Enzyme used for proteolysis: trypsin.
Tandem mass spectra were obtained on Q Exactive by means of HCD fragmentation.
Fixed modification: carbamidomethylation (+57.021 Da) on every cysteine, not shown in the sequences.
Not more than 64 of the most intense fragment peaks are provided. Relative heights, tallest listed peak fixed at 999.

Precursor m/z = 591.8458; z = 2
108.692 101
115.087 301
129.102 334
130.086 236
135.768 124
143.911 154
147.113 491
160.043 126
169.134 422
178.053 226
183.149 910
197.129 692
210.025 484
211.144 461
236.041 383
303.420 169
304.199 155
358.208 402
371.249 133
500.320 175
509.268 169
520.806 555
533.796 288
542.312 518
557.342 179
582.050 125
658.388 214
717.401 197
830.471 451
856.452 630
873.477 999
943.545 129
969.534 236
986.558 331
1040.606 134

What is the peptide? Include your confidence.
  VPISQTGPVR[Deamidated]K, probability 90%

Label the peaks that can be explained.
873.477 y8, 183.149 int PI-CO, 197.129 b2, 856.452 y8-NH3, 542.312 y10^2+, 147.113 y1, 211.144 int PI, 169.134 a2, 129.102 y1-H2O, 986.558 y9, 533.796 y10-NH3^2+, 130.086 y1-NH3, 969.534 y9-NH3, 658.388 y6, 557.342 y5, 500.320 y4, 304.199 y2

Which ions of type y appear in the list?
y1, y2, y4, y5, y6, y8, y9 and y10.

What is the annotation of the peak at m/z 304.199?
The ion y2 accounts for m/z 304.199: the last 2 residues (RK), charge 1+.